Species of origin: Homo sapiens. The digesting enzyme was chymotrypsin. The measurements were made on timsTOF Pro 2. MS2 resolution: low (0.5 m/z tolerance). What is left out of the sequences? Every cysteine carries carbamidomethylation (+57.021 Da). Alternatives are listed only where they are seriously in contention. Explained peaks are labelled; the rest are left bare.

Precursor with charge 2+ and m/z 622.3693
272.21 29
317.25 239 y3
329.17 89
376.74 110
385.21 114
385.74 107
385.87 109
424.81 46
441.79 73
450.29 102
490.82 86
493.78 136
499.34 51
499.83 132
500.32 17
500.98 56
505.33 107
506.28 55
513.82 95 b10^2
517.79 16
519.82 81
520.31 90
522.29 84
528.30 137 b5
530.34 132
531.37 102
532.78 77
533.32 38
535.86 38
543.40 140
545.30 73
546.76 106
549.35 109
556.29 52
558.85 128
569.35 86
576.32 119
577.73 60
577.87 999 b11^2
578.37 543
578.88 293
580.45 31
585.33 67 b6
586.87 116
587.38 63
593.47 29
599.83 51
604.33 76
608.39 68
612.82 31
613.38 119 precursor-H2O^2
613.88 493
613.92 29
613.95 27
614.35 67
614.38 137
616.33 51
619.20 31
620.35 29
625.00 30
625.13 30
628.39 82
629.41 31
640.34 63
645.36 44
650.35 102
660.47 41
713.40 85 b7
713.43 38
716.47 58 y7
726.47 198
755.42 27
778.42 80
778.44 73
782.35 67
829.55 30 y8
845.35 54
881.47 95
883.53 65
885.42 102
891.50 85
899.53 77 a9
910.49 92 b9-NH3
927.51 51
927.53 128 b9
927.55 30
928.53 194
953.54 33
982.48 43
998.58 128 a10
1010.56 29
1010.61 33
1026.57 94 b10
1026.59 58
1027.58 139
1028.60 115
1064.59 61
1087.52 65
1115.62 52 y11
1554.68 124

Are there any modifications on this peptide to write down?
Nope.

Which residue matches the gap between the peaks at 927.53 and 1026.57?
Difference 99.04, in line with valine (V) (residue mass 99.07).

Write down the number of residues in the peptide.
Length: 12 residues.

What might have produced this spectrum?
KGDNLGKTIVKA (high)

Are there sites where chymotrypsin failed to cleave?
Yes, 1: after L5.

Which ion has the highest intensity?
The identity of the m/z 577.87 peak is b11^2: the first 11 residues (KGDNLGKTIVK), charge 2+.

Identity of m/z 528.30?
That's b5 at m/z 528.30, in other words the first 5 residues (KGDNL), charge 1+.